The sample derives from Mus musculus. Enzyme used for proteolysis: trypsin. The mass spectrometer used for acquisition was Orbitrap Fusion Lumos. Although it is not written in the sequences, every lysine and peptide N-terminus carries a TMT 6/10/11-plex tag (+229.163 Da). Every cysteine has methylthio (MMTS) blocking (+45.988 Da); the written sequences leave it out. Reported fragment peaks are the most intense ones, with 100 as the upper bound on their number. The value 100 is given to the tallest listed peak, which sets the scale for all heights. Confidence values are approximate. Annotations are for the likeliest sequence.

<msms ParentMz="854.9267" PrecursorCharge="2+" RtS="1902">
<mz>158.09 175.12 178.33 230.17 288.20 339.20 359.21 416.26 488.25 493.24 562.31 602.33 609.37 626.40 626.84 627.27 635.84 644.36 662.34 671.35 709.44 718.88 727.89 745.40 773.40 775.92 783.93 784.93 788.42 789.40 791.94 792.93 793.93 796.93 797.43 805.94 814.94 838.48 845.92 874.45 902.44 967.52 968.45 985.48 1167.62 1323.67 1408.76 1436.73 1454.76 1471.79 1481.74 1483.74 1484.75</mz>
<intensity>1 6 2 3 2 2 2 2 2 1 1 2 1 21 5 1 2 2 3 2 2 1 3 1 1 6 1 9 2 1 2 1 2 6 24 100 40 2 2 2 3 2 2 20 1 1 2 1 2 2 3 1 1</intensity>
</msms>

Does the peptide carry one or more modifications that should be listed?
Yes. The peptide carries the following: phosphorylation on T6.

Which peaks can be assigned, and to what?
175.12	y1 +R
288.20	y2 +L
416.26	y3 +Q
626.40	y5 +PI
359.21	b1 +E
488.25	b2 +E
644.36	b3 +R
773.40	b4 +E
902.44	b5 +E
158.09	y1-NH3
609.37	y5-NH3
709.44	y6-H3PO4
789.40	y6-H2O
838.48	y7-H3PO4
967.52	y8-H3PO4
562.31	y9-H3PO4++
626.84	y10-H3PO4++
985.48	b6-H3PO4
493.24	b6-H3PO4++
1323.67	b9-H3PO4
662.34	b9-H3PO4++
718.88	b10-H3PO4++
745.40	a4
874.45	a5
805.94	p-H3PO4++
845.92	p-H2O++
339.20	PIQ internal
230.17	intact tag

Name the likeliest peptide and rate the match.
EEREET[Phospho]PIQLR
Match confidence: 99%

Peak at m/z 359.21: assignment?
Ion: b1. m/z: 359.21. Corresponds to the first residue (E), charge 1+.

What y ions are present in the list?
y1, y2, y3 and y5.

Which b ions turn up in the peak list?
b1, b2, b3, b4 and b5.

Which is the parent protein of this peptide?
Telethonin (Tcap, O70548), residues 104 to 114; the same sequence is also encoded elsewhere (other genes: 1).